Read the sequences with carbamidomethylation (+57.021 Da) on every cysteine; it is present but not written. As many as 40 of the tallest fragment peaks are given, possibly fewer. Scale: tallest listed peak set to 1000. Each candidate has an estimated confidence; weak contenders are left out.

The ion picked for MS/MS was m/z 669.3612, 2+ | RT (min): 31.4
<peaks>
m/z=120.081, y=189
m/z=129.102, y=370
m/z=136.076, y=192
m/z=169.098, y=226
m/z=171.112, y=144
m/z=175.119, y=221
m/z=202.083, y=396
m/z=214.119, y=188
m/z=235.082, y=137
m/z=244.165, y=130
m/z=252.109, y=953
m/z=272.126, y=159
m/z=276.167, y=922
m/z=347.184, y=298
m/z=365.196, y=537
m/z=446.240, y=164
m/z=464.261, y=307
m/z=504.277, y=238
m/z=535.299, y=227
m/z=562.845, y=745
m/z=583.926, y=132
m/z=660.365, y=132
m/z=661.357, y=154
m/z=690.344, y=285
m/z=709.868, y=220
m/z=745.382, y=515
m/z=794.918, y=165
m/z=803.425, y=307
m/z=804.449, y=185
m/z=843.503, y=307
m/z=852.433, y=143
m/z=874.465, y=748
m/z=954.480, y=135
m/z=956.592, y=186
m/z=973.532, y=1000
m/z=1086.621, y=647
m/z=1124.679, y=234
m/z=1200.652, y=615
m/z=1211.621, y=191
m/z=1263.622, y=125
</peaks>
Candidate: HNIVAIADIDTR, high
Modified residues: none
Chemical formula: C57H96N18O19
Calculated monoisotopic mass: 1336.7099 Da
Precursor mass error: -1.5 ppm
Backbone bonds with an ion: 9 of 11
Observed mass: 1336.708 Da
Order not shown by the fragments: A7-D8, I9-D10
Annotated peaks: 171.11: int VA, 175.12: y1, 235.08: b2-NH3, 252.11: b2, 276.17: y2, 347.18: b3-H2O, 365.20: b3, 464.26: b4, 504.28: y4, 535.30: b5, 690.34: y6, 803.43: y7, 874.47: y8, 973.53: y9, 1086.62: y10, 1200.65: y11

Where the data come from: The protein sample was treated with trypsin for digestion. How were the spectra acquired? On LTQ Orbitrap Elite, using HCD.